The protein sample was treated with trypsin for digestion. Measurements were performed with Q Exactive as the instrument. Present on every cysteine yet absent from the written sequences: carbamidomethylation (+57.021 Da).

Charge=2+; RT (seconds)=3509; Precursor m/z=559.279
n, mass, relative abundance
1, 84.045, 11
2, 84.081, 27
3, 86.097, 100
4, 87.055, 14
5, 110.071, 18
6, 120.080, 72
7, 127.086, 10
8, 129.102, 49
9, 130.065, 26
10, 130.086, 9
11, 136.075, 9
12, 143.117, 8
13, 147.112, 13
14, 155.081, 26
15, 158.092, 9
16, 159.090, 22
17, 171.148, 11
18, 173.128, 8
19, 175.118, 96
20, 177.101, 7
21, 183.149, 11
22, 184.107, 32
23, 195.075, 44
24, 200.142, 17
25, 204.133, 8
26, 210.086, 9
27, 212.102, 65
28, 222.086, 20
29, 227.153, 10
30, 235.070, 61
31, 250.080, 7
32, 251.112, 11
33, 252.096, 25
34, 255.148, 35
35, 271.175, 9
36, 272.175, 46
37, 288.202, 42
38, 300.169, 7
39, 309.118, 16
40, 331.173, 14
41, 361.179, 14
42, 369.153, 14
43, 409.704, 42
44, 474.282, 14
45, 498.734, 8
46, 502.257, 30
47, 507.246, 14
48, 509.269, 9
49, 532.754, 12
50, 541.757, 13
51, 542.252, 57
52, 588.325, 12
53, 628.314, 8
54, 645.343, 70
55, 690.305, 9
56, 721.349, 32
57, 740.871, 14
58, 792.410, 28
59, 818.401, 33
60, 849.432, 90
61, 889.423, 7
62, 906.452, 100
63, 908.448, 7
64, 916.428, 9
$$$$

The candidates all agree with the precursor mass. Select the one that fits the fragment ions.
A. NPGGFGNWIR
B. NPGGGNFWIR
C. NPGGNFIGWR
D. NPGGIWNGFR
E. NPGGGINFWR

The answer is A. Count of matched b and y ions: 10 for A, 8 for B, 6 for C, 6 for D and 6 for E.

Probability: 99%
Explained peaks: 86.10 imm. L/I | 87.06 a1 | 120.08 imm. F | 127.09 internal-PG-CO | 155.08 internal-PG | 158.09 y1-NH3 | 159.09 imm. W | 175.12 y1 | 184.11 a2 | 195.08 b2-NH3 | 212.10 b2 | 251.11 b3-H2O | 252.10 b3-NH3 | 271.18 y2-NH3 | 272.18 internal-WI-CO | 288.20 y2 | 300.17 internal-WI | 309.12 b4-NH3 | 474.28 y3 | 502.26 y9^2 | 588.33 y4 | 628.31 y5-NH3 | 645.34 y5 | 792.41 y6 | 849.43 y7 | 889.42 y8-NH3 | 906.45 y8